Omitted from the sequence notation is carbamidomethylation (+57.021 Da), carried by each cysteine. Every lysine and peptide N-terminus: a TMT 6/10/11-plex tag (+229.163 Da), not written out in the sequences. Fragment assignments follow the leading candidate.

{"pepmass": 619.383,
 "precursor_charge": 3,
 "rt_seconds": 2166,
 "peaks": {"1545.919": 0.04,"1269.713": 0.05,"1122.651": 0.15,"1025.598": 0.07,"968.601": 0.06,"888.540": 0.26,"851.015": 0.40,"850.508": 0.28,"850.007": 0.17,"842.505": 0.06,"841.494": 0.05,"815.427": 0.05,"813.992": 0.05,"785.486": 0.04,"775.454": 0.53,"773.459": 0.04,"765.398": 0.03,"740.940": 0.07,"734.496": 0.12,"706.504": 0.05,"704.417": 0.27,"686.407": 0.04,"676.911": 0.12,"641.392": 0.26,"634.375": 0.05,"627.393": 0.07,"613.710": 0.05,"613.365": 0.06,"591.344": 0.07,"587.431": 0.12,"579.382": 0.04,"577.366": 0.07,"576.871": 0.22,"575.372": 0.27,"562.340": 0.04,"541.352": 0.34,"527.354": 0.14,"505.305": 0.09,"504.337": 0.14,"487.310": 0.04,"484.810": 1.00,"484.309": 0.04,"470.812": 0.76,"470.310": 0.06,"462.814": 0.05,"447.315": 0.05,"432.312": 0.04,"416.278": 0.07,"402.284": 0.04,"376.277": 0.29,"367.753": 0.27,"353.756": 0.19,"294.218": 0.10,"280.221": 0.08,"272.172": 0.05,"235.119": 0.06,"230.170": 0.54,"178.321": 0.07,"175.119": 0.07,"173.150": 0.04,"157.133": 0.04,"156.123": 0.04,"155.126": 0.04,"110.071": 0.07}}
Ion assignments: Imm-H = 110.071; intact tag = 230.170; internal PH = 235.119; b1++ = 294.218; b2++ = 367.753; y1+ = 376.277; b3++ = 416.278; b4++ = 484.810; y2-NH3+ = 487.310; y2+ = 504.337; b5++ = 541.352; y3+ = 575.372; b6++ = 576.871; b1+ = 587.431; precursor-NH3+++ = 613.710; b7++ = 641.392; b8++ = 676.911; y4-H2O+ = 686.407; y4+ = 704.417; a2+ = 706.504; b2+ = 734.496; b9++ = 740.940; y5+ = 775.454; y6+ = 888.540; y7+ = 1025.598; y8+ = 1122.651; y9+ = 1269.713
Possible identities:
1) KFPHLAEAQK [almost certain]
Modified residues: only the fixed ones
Elemental formula: C78[13C]12H145N18[15N]3O20
Backbone bonds with an ion: 9 of 9
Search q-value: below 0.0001
Protein match: Large ribosomal subunit protein uL29m (MRPL47, Q9HD33)
Residues: 237-246
Taxon: Homo sapiens
Measured neutral mass: 1855.127 Da

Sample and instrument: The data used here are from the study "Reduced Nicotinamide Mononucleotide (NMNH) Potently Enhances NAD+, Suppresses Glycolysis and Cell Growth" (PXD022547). Species sampled: Homo sapiens. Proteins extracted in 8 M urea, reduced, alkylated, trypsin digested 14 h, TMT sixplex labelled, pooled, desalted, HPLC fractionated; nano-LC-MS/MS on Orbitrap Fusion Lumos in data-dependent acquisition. Recorded for this sample: material: cultured cells. The protease here was trypsin. Data were collected with HCD fragmentation on Orbitrap Fusion Lumos.